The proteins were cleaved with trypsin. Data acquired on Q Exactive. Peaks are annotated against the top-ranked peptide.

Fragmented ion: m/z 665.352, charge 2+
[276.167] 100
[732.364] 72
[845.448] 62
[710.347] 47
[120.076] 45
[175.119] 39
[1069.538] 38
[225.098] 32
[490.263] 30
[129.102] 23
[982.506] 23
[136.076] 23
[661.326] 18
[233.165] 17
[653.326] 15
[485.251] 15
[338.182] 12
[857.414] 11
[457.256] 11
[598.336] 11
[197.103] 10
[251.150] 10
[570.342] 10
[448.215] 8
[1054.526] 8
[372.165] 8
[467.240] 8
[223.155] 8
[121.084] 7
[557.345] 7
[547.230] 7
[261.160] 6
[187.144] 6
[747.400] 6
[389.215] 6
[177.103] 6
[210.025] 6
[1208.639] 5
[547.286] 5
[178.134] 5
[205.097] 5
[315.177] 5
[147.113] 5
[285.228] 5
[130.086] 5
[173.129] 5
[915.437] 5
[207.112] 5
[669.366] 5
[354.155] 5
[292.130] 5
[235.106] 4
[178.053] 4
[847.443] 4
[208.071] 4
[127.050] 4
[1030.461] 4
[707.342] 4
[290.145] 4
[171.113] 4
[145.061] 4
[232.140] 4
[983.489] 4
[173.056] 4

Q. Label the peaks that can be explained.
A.
y1: 175.119
y2: 276.167
y4: 448.215
y5: 547.286
y6: 661.326
y7: 732.364
y8: 845.448
y9: 982.506
y10: 1069.538
b2: 261.160
b4: 485.251
b5: 598.336
b6: 669.366
b10: 1054.526
b4-H2O: 467.240
a2: 233.165
a4: 457.256
a5: 570.342
internal GD-CO: 145.061
internal GD: 173.056
internal SH-CO: 197.103
internal FS-CO: 207.112
internal HL-CO: 223.155
internal SH: 225.098
internal FS: 235.106
internal HL: 251.150
internal SHL: 338.182
internal FSH-H2O: 354.155
internal FSH: 372.165

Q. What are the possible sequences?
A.
  LFSHLANVGDTR (99%)